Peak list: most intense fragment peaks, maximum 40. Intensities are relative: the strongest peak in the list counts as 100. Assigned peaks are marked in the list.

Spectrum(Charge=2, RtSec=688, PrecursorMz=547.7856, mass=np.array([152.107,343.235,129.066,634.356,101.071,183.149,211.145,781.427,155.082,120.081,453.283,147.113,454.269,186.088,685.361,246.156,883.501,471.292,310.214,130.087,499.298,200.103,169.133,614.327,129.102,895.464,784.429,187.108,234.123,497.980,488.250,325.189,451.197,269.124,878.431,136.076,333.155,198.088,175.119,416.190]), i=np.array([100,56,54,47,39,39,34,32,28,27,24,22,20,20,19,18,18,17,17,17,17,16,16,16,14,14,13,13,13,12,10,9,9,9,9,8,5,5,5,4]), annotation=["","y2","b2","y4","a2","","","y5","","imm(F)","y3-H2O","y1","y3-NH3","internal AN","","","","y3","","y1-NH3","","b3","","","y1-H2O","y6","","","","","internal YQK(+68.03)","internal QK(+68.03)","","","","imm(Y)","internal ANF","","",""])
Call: GAANFYQK(+68.03)K, probability 99%
Elemental formula: C51H75N13O14; Calculated monoisotopic mass: 1093.5556 Da; Precursor error: +0.9 ppm; Matched intensity: 52%; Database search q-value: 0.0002

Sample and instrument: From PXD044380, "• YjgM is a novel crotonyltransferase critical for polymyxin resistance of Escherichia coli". Organism(s): Escherichia coli. Conditions of this sample: material: whole-cell protein; genotype: wild type; extract: crotonyl-lysine peptide enrichment. Enzyme: trypsin. Instrument: Q Exactive, HCD.